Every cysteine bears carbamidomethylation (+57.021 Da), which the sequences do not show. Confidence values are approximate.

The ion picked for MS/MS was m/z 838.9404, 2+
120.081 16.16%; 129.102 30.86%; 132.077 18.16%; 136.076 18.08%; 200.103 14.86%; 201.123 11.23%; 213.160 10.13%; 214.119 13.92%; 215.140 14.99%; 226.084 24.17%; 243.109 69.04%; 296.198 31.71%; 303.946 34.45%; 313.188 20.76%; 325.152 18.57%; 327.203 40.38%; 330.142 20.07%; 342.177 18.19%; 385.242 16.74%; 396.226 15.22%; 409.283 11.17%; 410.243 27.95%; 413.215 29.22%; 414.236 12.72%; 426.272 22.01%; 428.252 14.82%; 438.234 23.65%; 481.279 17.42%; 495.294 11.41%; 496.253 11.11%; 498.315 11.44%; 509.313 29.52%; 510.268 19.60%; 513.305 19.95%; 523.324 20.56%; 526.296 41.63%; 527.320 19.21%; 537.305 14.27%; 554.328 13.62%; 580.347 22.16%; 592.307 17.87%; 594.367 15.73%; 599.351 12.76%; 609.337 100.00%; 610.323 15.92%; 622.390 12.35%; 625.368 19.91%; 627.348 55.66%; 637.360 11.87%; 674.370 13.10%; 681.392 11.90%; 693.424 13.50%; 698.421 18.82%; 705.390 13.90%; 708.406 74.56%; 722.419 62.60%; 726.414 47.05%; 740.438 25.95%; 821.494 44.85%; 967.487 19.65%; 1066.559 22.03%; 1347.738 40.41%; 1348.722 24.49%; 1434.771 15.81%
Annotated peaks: 120.081 is Imm-F, 129.102 is y1-H2O, 226.084 is b2-NH3, 243.109 is b2, 330.142 is b3, 674.370 is y12^2, 967.487 is b9, 1066.559 is y9, 1347.738 is y12, 1434.771 is y13
Peptide call: NQSPAIVQEFLTAMK, 0.90
Mods: none
Monoisotopic mass: 1675.8603 Da
Precursor error: +3.5 ppm
Explained intensity: 17%
From protein: DNA-directed RNA polymerase III subunit RPC9 (Crcp, O35427)
Species: Mus musculus
Measured neutral mass: 1675.866 Da

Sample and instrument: Sample organism: Mus musculus. Proteins were proteolysed with trypsin. Which instrument and fragmentation? Q Exactive HF-X and HCD.